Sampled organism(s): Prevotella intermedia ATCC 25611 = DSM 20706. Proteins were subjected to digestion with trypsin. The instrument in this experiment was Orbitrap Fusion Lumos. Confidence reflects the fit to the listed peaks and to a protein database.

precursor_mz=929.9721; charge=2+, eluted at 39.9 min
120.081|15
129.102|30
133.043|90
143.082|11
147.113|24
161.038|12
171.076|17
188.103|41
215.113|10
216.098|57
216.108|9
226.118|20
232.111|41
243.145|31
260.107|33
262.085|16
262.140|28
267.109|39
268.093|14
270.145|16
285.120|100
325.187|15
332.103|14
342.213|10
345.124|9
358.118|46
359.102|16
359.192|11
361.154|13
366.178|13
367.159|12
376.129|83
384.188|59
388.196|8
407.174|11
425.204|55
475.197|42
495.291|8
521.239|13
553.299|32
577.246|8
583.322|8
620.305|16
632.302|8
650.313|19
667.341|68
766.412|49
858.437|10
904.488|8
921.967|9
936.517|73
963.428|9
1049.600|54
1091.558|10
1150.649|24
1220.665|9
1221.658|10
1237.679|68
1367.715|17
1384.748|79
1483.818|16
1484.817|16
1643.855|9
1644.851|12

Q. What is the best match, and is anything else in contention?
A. NTC(cam)VFSTLGIVNKYDK
Match probability: 0.99
Next best: none

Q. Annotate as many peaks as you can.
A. Imm-F = 120.081 | y1-H2O = 129.102 | Imm-C(cam) = 133.043 | y1 = 147.113 | a2 = 188.103 | b2 = 216.098 | internal-C(cam)V-CO = 232.111 | internal-NK = 243.145 | internal-C(cam)V = 260.107 | internal-TC(cam) = 262.085 | y2 = 262.140 | internal-VNK = 342.213 | b3-H2O = 358.118 | b3-NH3 = 359.102 | internal-STLG = 359.192 | internal-TC(cam)V = 361.154 | b3 = 376.129 | internal-C(cam)VF = 407.174 | y3 = 425.204 | b4 = 475.197 | internal-NKYD = 521.239 | y4 = 553.299 | y5-NH3 = 650.313 | y5 = 667.341 | y6 = 766.412 | y8 = 936.517 | b9-NH3 = 963.428 | y9 = 1049.600 | y10 = 1150.649 | y11 = 1237.679 | y12-NH3 = 1367.715 | y12 = 1384.748 | y13 = 1483.818 | y13 M+1 = 1484.817 | y14 = 1643.855 | y14 M+1 = 1644.851

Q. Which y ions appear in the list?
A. y1, y2, y3, y4, y5, y6, y8, y9, y10, y11, y12, y13 and y14.